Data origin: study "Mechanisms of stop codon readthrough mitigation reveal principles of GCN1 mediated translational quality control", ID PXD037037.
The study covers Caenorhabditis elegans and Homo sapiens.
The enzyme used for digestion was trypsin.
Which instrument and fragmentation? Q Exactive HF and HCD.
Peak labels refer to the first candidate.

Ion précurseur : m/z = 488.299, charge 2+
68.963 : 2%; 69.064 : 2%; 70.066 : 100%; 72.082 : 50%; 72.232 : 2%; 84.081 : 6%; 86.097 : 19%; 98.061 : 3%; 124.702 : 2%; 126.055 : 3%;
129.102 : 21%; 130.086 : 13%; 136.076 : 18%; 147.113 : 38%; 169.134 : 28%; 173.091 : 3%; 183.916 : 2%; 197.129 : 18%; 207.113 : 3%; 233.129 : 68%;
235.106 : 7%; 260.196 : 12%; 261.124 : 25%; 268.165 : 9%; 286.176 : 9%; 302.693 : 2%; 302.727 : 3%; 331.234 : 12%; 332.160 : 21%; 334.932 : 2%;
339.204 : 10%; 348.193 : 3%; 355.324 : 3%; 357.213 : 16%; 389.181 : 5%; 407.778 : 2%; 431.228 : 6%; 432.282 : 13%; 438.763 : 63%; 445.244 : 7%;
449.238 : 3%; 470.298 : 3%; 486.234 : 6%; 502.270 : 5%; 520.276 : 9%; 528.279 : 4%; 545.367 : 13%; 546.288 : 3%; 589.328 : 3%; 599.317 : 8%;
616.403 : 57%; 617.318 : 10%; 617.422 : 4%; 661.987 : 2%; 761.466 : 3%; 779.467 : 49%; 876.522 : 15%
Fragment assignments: 70.066 -> P immonium, 72.082 -> V immonium, 84.081 -> K-NH3 immonium, 86.097 -> L/I immonium, 129.102 -> y1-H2O, 130.086 -> y1-NH3, 136.076 -> Y immonium, 147.113 -> y1, 169.134 -> a2, 173.091 -> internal TA, 197.129 -> b2, 207.113 -> internal YA-CO, 233.129 -> internal PY-CO, 235.106 -> internal YA, 260.196 -> y2, 261.124 -> internal PY, 268.165 -> internal ALT-H2O, 286.176 -> internal ALT, 331.234 -> y3, 332.160 -> internal PYA, 348.193 -> internal YAL, 357.213 -> internal ALTA, 431.228 -> b4, 432.282 -> y4, 438.763 -> y8²⁺, 445.244 -> internal PYAL, 449.238 -> internal YALT, 545.367 -> y5, 546.288 -> internal PYALT, 616.403 -> y6, 779.467 -> y7, 876.522 -> y8
Possible sequences:
#1 VPYALTAIK - 0.99
Modified residues: none; Elemental formula: C47H78N10O12; Matched intensity: 88%; Bond coverage: 8 of 8; Protein's organism: Caenorhabditis elegans; Neutral mass: 974.583 Da; Order not shown by the fragments: none